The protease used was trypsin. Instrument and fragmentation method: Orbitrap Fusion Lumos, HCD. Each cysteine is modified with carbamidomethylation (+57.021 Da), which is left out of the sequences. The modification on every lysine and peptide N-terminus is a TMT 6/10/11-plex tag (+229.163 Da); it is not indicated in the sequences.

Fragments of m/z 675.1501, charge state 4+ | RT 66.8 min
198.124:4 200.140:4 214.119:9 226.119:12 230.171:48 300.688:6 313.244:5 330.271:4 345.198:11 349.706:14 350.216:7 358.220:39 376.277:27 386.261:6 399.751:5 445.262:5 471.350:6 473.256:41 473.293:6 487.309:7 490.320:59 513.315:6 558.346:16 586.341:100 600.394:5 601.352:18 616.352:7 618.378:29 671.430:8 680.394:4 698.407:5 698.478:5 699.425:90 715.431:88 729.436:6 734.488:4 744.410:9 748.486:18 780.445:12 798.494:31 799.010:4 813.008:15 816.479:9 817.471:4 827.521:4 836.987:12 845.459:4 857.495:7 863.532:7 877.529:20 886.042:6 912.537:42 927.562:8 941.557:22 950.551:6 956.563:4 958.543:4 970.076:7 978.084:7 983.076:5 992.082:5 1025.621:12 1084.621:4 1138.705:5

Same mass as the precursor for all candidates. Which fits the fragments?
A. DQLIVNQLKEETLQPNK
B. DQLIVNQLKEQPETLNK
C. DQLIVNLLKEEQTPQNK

Pick C, DQLIVNLLKEEQTPQNK. Ion matches (b and y): 12 for A, 9 for B and 22 for C.

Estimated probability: 0.99
Explained peaks: 198.124 is internal PQ-CO, 214.119 is internal VN, 226.119 is internal PQ, 230.171 is tag ion, 345.198 is b1, 349.706 is y4-NH3^2+, 358.220 is y4^2+, 376.277 is y1, 445.262 is a2, 471.350 is internal LK, 473.256 is b2, 473.293 is y2-NH3, 487.309 is internal KE, 490.320 is y2, 558.346 is a3, 586.341 is b3, 600.394 is internal LKE, 601.352 is y3-NH3, 616.352 is internal KEE, 618.378 is y3, 671.430 is a4, 698.407 is y4-NH3, 698.478 is internal NLLK, 699.425 is b4, 715.431 is y4, 729.436 is internal LKEE, 744.410 is internal KEEQ, 748.486 is b9^2+, 780.445 is y9^2+, 798.494 is b5, 813.008 is b10^2+, 816.479 is y5, 836.987 is y10^2+, 877.529 is b11^2+, 912.537 is b6, 941.557 is b12^2+, 950.551 is y12^2+, 983.076 is b13-H2O^2+, 992.082 is b13^2+, 1025.621 is b7, 1138.705 is b8